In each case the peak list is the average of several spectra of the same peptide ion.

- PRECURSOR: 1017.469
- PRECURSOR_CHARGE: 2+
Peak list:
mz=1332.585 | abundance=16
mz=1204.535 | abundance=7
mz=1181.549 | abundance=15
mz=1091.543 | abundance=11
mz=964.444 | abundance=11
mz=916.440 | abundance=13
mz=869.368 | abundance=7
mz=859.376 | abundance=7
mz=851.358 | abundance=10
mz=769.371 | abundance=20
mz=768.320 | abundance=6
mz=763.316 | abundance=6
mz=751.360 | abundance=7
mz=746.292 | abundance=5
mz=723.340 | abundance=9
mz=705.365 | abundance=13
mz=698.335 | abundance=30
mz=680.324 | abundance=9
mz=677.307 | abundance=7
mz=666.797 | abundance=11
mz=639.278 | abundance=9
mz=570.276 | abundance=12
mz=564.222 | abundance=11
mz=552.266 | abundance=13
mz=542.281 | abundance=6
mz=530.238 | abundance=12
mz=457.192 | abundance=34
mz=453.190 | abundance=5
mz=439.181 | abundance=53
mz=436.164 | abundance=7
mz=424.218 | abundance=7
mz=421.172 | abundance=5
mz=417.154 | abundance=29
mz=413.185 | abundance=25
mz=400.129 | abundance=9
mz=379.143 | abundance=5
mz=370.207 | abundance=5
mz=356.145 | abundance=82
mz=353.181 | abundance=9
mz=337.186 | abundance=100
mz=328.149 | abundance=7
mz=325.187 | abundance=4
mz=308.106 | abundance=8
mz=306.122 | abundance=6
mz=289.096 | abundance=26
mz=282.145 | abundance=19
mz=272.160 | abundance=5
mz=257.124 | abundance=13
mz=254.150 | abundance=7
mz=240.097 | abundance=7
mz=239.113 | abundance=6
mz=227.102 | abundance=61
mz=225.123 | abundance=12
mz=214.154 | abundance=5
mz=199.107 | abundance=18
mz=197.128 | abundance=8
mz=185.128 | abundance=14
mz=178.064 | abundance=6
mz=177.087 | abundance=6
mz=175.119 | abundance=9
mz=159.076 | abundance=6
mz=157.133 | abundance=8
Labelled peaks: 177.087 y(2) +AS; 225.123 b(2) +Q(-17.03)I; 282.145 b(3) +G; 413.185 b(4) +M; 639.278 b(6) +PE; 768.320 b(7) +E; 869.368 b(8) +T; 1181.549 b(11) +LQA; 159.076 y(2)-H2O; 272.160 y(3)-H2O; 851.358 b(8)-H2O; 964.444 b(9)-H2O; 197.128 a(2); 254.150 a(3)
Sequences that fit:
#1 Q(-17.03)IGMPEETLQAFC(+57.02)QQLAS, 90%
Calculated monoisotopic mass: 2032.9234 Da; Protein: Hydroxycarboxylate dehydrogenase B (hcxB, P30178); Organism: Escherichia coli

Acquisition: The analysed material came from Escherichia coli. The fragments were produced by HCD.